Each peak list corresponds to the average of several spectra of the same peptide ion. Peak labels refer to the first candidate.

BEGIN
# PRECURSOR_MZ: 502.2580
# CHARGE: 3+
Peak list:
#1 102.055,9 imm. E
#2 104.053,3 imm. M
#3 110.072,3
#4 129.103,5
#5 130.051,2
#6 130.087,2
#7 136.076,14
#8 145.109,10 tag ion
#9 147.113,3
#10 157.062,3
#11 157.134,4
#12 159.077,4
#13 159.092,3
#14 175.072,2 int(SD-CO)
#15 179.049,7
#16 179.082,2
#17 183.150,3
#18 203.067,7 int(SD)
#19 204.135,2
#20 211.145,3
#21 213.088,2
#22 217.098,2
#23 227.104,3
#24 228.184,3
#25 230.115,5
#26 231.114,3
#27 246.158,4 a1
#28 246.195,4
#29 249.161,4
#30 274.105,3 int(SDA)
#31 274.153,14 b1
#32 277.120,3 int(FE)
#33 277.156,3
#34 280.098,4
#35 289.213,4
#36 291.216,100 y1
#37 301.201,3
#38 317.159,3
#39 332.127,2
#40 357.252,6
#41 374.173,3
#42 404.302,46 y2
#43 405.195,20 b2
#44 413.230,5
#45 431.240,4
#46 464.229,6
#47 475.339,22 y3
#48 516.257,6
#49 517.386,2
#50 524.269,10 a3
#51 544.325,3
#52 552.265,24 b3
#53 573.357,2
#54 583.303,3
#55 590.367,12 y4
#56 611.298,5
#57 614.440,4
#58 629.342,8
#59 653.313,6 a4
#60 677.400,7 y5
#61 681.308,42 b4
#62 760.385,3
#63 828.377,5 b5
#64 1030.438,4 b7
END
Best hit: [iTRAQ4plex]-EMFEFSDAIK[iTRAQ4plex] 99%
Modified residues: an iTRAQ 4-plex tag on the N-terminus and an iTRAQ 4-plex tag on K10
Chemical formula: C63[13C]6H105N13[15N]2O20S
Calculated mass: 1503.7523 Da
Matched intensity: 68%

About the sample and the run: The sample under study is from Plasmodium falciparum. Method used for fragmentation: HCD.